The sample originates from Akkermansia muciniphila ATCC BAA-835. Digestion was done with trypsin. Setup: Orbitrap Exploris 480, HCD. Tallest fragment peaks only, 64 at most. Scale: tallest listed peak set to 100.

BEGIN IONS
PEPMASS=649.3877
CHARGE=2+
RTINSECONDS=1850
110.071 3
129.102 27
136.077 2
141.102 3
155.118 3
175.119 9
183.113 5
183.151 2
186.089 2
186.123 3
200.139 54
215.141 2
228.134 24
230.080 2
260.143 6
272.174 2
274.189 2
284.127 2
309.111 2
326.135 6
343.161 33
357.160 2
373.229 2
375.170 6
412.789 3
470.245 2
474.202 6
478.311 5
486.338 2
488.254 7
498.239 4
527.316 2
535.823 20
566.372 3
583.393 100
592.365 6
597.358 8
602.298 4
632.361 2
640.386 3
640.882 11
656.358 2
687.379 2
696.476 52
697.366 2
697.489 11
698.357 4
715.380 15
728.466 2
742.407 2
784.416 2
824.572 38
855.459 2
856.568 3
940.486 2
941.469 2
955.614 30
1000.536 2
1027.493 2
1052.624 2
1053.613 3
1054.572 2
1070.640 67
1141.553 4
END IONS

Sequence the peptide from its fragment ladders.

The neutral mass calculated from the precursor m/z 649.3877 and charge 2+ is 1296.761 Da.

The y ladder begins at 19.018 (water plus a proton) and is read from the C-terminus:
y1 175.119: +156.101 = R
y2 274.189: +99.070 = V
y4 486.338: +212.149 = tentatively L/I + V, order unknown
y5 583.393: +97.055 = P
y6 696.476: +113.083 = L/I
y7 824.572: +128.096 = K
y8 955.614: +131.042 = M
y9 1070.640: +115.026 = D
Mass difference, last y ion to MH+: 227.13 = tentatively A + R, or L/I + N, or Q + V, order unknown

b ladder (N-terminus first), start = proton (1.007):
b2 228.134: +227.127 = tentatively A + R, or L/I + N, or Q + V, order unknown
b3 343.161: +115.027 = D
b4 474.202: +131.041 = M
b5 602.298: +128.096 = K
b6 715.380: +113.082 = L/I

These singly charged ions give only part of the sequence: <227.127>DMKLP<212.149>VR. Any L could be I.

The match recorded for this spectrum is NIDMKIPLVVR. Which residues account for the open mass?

NI accounts for the 227.127 gap (calc. 227.127).
LV accounts for the 212.149 gap (calc. 212.152).
The peptide's calculated mass is 1296.759 Da.

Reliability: 0.99
Fragment matches: 175.119 y1, 200.139 a2, 228.134 b2, 260.143 MK internal, 274.189 y2, 326.135 b3-17, 343.161 b3, 373.229 MKI internal, 375.170 DMK internal, 412.789 y7(2+), 474.202 b4, 478.311 y8(2+), 486.338 y4, 488.254 IDMK internal, 535.823 y9(2+), 583.393 y5, 592.365 y10(2+), 602.298 b5, 640.386 p-18(2+), 696.476 y6, 697.366 b6-18, 698.357 b6-17, 715.380 b6, 824.572 y7, 955.614 y8, 1052.624 y9-18, 1053.613 y9-17, 1070.640 y9